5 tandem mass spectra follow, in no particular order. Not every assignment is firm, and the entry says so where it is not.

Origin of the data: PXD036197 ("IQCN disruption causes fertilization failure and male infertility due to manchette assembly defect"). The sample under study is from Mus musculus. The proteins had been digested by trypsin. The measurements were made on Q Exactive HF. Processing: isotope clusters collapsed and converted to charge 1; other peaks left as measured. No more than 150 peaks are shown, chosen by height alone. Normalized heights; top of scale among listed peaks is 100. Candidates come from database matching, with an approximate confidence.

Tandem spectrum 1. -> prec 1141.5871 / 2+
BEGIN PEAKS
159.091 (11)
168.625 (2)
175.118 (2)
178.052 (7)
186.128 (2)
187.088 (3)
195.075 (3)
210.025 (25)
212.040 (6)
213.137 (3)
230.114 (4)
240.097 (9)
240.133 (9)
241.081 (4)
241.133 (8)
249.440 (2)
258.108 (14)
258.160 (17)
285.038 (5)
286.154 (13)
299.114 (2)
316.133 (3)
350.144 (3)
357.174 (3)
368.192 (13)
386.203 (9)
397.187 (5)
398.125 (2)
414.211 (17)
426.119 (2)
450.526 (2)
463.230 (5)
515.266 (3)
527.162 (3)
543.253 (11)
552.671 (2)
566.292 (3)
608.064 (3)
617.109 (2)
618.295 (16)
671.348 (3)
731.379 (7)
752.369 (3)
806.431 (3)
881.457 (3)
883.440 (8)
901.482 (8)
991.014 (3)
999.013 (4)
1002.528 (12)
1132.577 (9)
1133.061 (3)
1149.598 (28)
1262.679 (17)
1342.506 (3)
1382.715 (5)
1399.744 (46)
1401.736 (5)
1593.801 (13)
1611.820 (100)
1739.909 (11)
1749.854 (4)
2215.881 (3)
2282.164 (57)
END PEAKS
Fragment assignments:
175.118  y(1)
618.295  y(6)
731.379  y(7)
901.482  y(9)
1002.528  y(10)
1149.598  y(11)
1262.679  y(12)
1399.744  y(13)
1611.820  y(15)
1739.909  y(16)
999.013  y(18)(2+)
286.154  b(2)
414.211  b(3)
543.253  b(4)
671.348  b(5)
883.440  b(7)
566.292  y(11)-H2O(2+)
1382.715  y(13)-NH3
1593.801  y(15)-H2O
397.187  b(3)-NH3
881.457  b(16)-NH3(2+)
258.160  a(2)
1132.577  prec-H2O(2+)
1133.061  prec-NH3(2+)
2282.164  prec
230.114  internal QE-CO
240.097  internal QE-H2O
258.108  internal QE
350.144  internal PDH
357.174  internal VQE
368.192  internal QEK-H2O
386.203  internal QEK
463.230  internal PDHL
159.091  immonium W
Match: WVQEKPDHLFTGLIGGTNNR - firm
PTMs: none | Chemical formula: C102H156N30O30 | Calculated monoisotopic mass: 2281.1604 Da | Error: -0.3 ppm

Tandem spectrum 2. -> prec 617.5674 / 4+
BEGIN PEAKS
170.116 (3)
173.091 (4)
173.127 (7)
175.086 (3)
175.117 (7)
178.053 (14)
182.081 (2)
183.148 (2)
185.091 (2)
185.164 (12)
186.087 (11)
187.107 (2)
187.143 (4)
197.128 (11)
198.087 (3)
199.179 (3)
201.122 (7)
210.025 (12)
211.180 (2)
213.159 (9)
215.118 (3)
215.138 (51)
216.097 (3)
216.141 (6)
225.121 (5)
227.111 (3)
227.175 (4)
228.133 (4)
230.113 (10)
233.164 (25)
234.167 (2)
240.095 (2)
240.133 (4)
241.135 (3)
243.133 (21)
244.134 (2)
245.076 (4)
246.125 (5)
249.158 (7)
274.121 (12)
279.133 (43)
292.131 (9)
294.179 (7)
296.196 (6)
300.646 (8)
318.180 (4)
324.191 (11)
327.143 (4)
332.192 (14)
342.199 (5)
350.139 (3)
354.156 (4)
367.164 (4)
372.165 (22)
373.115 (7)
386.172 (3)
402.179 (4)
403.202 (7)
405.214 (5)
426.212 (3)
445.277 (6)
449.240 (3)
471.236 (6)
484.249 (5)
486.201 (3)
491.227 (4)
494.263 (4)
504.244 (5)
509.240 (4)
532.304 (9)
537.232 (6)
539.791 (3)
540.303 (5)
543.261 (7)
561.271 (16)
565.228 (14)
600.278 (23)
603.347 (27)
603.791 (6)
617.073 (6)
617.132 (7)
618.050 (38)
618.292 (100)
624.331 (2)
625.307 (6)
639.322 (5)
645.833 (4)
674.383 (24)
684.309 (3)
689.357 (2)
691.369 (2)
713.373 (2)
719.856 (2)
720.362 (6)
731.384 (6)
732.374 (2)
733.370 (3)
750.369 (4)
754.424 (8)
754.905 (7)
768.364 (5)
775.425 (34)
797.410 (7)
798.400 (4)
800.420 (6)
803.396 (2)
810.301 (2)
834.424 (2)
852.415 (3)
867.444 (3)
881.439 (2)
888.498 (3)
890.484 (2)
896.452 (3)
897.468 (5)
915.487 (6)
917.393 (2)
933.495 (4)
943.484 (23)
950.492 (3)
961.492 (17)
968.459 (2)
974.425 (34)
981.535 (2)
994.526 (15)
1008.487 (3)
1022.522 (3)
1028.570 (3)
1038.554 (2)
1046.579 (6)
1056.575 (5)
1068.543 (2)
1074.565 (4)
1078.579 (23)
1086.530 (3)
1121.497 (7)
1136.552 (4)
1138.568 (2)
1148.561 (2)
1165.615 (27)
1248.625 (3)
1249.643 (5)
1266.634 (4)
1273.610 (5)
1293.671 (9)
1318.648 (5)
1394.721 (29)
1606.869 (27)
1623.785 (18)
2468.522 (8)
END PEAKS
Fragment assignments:
175.117  y(1)
403.202  y(3)
504.244  y(4)
561.271  y(5)
731.384  y(7)
186.087  b(2)
372.165  b(3)
471.236  b(4)
1318.648  b(11)
733.370  b(12)(2+)
1623.785  b(14)
386.172  y(3)-NH3
543.261  y(5)-H2O
600.278  y(6)-H2O
300.646  y(6)-H2O(2+)
713.373  y(7)-H2O
691.369  y(13)-H2O(2+)
797.410  y(15)-H2O(2+)
354.156  b(3)-H2O
803.396  b(14)-H2O(2+)
1138.568  b(21)-NH3(2+)
Match: ANWVQEKPDHLFTGLIGGTNNR - good
PTMs: none | Chemical formula: C109H167N33O33 | Calculated monoisotopic mass: 2466.2404 Da | Error: +0.0 ppm

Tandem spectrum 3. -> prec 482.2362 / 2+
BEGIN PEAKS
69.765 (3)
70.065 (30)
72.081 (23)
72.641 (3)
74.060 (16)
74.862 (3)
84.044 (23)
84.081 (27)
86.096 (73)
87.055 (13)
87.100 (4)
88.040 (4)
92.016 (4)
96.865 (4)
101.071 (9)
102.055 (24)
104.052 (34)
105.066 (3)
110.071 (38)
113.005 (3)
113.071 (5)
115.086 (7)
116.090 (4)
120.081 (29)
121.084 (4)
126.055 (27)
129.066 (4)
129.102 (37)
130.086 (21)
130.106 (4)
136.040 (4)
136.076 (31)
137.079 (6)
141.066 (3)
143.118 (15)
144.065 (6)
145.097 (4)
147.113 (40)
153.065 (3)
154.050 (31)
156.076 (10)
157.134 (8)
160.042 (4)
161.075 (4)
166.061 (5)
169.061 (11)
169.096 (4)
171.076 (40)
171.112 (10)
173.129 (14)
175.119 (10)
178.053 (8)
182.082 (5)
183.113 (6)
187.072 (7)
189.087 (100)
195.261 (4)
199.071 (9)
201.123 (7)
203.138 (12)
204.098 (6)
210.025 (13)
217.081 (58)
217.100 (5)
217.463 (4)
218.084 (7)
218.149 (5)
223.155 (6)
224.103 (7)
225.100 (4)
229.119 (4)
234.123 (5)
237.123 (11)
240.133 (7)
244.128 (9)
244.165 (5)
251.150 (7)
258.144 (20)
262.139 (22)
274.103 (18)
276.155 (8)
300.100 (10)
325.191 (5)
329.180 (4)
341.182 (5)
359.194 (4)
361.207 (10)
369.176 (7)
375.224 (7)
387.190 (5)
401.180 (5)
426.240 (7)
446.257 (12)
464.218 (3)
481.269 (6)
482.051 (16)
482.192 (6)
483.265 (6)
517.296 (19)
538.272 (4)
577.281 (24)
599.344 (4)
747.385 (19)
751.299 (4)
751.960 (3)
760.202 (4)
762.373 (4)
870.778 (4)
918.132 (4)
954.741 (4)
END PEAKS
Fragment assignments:
147.113  y(1)
262.139  y(2)
361.207  y(3)
577.281  y(5)
747.385  y(7)
217.081  b(2)
274.103  b(3)
387.190  b(4)
129.102  y(1)-H2O
130.086  y(1)-NH3
244.128  y(2)-H2O
199.071  b(2)-H2O
369.176  b(4)-H2O
189.087  a(2)
359.194  a(4)
240.133  internal GLS-H2O
258.144  internal GLS
72.081  immonium V
84.044  immonium E-H2O
84.081  immonium K-NH3
86.096  immonium L/I
88.040  immonium D
102.055  immonium E
87.100  immonium L/I+i
130.106  y(1)-H2O+i
218.084  b(2)+i
Match: SEGLSEVDK - firm
PTMs: none | Chemical formula: C39H66N10O18 | Calculated monoisotopic mass: 962.4557 Da | Error: +2.3 ppm

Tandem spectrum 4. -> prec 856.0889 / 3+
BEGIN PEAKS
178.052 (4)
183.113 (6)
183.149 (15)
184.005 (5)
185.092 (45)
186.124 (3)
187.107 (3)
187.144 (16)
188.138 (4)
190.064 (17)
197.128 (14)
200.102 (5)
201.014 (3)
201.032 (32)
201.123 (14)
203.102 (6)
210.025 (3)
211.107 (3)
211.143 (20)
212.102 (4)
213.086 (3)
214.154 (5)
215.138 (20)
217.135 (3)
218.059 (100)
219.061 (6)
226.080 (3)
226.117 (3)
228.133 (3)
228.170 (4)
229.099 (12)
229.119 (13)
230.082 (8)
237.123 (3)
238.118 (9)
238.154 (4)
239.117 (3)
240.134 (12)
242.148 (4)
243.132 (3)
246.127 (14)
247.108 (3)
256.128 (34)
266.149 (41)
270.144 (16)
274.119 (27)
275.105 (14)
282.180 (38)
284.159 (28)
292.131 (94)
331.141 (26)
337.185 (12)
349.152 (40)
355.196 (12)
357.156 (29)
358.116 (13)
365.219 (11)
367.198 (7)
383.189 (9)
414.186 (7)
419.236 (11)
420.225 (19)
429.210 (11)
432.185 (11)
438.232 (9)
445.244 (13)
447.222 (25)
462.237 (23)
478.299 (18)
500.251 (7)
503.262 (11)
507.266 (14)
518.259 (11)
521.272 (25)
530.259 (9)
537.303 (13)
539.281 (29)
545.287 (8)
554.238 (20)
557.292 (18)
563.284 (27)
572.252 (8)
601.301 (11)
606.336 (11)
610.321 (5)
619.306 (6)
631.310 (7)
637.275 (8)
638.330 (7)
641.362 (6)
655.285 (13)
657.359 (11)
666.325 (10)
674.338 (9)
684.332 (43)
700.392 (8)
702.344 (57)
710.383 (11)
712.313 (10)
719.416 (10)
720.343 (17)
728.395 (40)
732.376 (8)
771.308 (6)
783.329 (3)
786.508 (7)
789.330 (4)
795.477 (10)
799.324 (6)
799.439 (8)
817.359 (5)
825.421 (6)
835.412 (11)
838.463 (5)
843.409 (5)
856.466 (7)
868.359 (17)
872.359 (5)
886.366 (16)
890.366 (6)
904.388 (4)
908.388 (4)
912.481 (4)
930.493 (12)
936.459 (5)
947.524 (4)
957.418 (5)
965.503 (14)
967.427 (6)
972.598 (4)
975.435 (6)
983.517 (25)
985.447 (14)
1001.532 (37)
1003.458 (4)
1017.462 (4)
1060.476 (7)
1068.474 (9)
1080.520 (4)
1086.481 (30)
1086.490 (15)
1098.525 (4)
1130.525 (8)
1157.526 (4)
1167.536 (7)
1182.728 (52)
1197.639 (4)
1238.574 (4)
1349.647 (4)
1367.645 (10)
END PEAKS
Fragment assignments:
292.131  y(2)
349.152  y(3)
462.237  y(4)
563.284  y(5)
203.102  b(2)
557.292  b(6)
930.493  b(9)
1001.532  b(10)
1197.639  b(12)
274.119  y(2)-H2O
331.141  y(3)-H2O
185.092  b(2)-H2O
256.128  b(3)-H2O
539.281  b(6)-H2O
702.344  b(7)-H2O
912.481  b(9)-H2O
983.517  b(10)-H2O
266.149  internal PSV-H2O
270.144  internal TAP
282.180  internal PLA
284.159  internal PSV
355.196  internal APSV
357.156  internal PVC[Carbamidomethyl]
445.244  internal YPLA
447.222  internal PSVY
478.299  internal PLAPV
572.252  internal PVC[Carbamidomethyl]GGT
638.330  internal PLAPVC[Carbamidomethyl]
657.359  internal PSVYPL
Match: TTAPSVYPLAPVC[Carbamidomethyl]GGTTGSSVTLGC[Carbamidomethyl]L - good
PTMs: carbamidomethylation on C13 and carbamidomethylation on C25 | Chemical formula: C110H180N28O38S2 | Calculated monoisotopic mass: 2565.2455 Da | Error: -0.2 ppm

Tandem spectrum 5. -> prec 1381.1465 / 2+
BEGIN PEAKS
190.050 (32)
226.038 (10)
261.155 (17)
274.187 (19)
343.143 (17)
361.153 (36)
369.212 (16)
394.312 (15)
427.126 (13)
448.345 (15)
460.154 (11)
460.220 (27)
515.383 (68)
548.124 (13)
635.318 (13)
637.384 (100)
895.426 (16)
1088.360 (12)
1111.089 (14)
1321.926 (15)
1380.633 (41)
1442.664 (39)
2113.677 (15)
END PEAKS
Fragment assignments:
261.155  y(2)
895.426  y(7)
361.153  b(3)
460.220  b(4)
343.143  b(3)-H2O
635.318  internal PDVHVS
Match: VTC[Carbamidomethyl]VVVDVSEDDPDVHVSWFVDNK via the M+1 peak - tentative